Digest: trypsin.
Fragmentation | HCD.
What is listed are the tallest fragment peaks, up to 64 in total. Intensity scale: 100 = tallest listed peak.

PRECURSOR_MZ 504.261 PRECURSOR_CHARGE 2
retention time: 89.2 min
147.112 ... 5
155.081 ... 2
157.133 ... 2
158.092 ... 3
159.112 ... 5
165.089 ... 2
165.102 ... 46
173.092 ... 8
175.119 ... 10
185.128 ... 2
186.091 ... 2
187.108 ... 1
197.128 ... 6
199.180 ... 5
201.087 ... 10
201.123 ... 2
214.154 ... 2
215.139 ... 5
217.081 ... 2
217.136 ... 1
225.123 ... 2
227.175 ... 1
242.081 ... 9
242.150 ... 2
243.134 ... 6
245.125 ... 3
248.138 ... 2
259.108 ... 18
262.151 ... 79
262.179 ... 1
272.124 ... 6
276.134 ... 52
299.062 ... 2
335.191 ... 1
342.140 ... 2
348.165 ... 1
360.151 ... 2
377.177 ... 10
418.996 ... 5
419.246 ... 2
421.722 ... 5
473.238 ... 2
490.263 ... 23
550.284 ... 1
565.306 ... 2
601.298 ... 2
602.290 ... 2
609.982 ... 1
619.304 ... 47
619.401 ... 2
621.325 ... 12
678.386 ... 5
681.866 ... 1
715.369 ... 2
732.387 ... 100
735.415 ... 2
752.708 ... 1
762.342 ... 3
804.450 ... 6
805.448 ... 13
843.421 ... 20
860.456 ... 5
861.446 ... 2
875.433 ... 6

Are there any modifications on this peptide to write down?
The answer is no.

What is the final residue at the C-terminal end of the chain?
Arginine, i.e. R.

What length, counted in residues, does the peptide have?
8 residues in total.

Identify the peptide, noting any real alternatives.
{"FQIEIDSR": "99%"}

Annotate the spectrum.
  175.119 y1+
  262.151 y2+
  377.177 y3+
  490.263 y4+
  619.304 y5+
  732.387 y6+
  276.134 b2+
  158.092 y1-NH3+
  245.125 y2-NH3+
  360.151 y3-NH3+
  473.238 y4-NH3+
  601.298 y5-H2O+
  843.421 y7-NH3+
  421.722 y7-H2O++
  259.108 b2-NH3+
  248.138 a2+
  214.154 internal QI-CO
  215.139 internal IE-CO
  225.123 internal IE-H2O
  242.150 internal QI
  243.134 internal IE

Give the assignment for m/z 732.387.
The ion y6+ accounts for m/z 732.387: the last 6 residues (IEIDSR), charge 1+.

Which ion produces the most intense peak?
Assignment for m/z 732.387: y6+, i.e. the last 6 residues (IEIDSR), charge 1+.